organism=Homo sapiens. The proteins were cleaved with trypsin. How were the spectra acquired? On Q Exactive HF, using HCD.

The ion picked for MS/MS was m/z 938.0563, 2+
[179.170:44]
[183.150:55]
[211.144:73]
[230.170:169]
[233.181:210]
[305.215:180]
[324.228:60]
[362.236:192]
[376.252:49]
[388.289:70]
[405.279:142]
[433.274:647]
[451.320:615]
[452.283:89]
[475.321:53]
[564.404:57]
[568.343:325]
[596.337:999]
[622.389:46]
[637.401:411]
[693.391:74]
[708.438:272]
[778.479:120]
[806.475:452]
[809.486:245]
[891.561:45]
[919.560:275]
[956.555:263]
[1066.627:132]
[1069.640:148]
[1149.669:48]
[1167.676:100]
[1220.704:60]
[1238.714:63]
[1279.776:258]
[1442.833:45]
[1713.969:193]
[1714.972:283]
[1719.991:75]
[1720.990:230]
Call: (+304.21)-GAYPIIFTAWK(+304.21) [0.99]
Elemental formula: C80[13C]14H141N15[15N]4O20; Calculated monoisotopic mass: 1874.0951 Da; Error: +1.6 ppm; Matched intensity: 80%; From protein: Armadillo repeat-containing protein 6 (ARMC6, Q6NXE6); Taxon: Homo sapiens; Precursor neutral mass: 1874.098 Da; Order not fixed by the main ion series: none
Matched peaks: int PI-28 (183.150), int PI (211.144), tag ion (305.215), int PII (324.228), b1 (362.236), a2 (405.279), b2 (433.274), y1 (451.320), a3 (568.343), b3 (596.337), y2 (637.401), b4 (693.391), y3 (708.438), a5 (778.479), b5 (806.475), y4 (809.486), a6 (891.561), b6 (919.560), y5 (956.555), b7 (1066.627), y6 (1069.640), b8-18 (1149.669), b8 (1167.676), b9-18 (1220.704), b9 (1238.714), y8 (1279.776), y9 (1442.833)